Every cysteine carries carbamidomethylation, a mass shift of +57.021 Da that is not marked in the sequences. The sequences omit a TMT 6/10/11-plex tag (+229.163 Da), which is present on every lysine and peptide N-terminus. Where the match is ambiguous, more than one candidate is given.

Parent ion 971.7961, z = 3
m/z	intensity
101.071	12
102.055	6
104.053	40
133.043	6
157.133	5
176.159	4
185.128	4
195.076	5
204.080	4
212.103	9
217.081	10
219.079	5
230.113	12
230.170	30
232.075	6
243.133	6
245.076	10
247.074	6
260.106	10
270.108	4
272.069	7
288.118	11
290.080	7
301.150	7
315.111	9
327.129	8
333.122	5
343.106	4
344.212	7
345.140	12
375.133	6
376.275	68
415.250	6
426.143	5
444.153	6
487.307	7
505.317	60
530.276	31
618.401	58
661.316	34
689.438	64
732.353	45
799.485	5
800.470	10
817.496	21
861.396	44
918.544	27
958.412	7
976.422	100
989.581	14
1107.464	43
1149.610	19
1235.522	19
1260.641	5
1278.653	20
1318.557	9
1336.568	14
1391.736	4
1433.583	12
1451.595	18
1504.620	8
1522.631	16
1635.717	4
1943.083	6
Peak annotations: 376.275: y1 +K; 505.317: y2 +E; 618.401: y3 +L; 689.438: y4 +A; 817.496: y5 +Q; 918.544: y6 +T; 989.581: y7 +A; 1149.610: y8 +C; 1278.653: y9 +E; 1391.736: y10 +I; 344.212: b1 +N; 415.250: b2 +A; 530.276: b3 +D; 661.316: b4 +M; 732.353: b5 +A; 861.396: b6 +E; 976.422: b7 +D; 1107.464: b8 +M; 1235.522: b9 +Q; 1336.568: b10 +T; 1451.595: b11 +D; 1522.631: b12 +A; 1635.717: b13 +I; 487.307: y2-H2O; 799.485: y5-H2O; 800.470: y5-NH3; 1260.641: y9-H2O; 958.412: b7-H2O; 1318.557: b10-H2O; 1433.583: b11-H2O; 1504.620: b12-H2O; 157.133: internal-AI-CO; 185.128: internal-AI; 204.080: internal-CA-CO; 212.103: internal-QT-H2O; 217.081: internal-TD; 219.079: internal-DM-CO; 230.113: internal-QT; 232.075: internal-CA; 243.133: internal-IE; 245.076: internal-ED; 247.074: internal-DM; 260.106: internal-MQ; 270.108: internal-TDA-H2O; 272.069: internal-EC-H2O; 288.118: internal-TDA; 290.080: internal-EC; 301.150: internal-ATQ; 315.111: internal-CAT-H2O; 327.129: internal-QTD-H2O; 333.122: internal-CAT; 345.140: internal-QTD; 375.133: internal-DMQ; 101.071: Q immonium; 102.055: E immonium; 104.053: M immonium; 133.043: C(cam) immonium; 230.170: cleaved tag
Ranking:
- NADMAEDMQTDAIECATQALEK: 0.99
Modifications: only the fixed ones
Molecular formula: C113[13C]8H199N29[15N]2O45S3
Share of listed intensity explained: 97%
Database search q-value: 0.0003
Source protein: Dynein light chain (NEMVEDRAFT_v1g236679, A7RVI5)
Protein's organism: Nematostella vectensis
Neutral mass: 2912.366 Da

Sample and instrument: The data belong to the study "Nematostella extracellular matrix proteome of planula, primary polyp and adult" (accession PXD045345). Sample organism: Nematostella vectensis. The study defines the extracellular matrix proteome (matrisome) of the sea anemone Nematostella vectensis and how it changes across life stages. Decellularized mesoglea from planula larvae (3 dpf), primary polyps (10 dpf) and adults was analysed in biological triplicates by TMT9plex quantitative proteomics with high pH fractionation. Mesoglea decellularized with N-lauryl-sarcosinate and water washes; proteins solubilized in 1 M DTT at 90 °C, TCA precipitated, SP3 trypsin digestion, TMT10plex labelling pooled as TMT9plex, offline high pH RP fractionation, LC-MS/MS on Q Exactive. Recorded for this sample: material: decellularized mesoglea (extracellular matrix). Protease: trypsin. The data come from Q Exactive.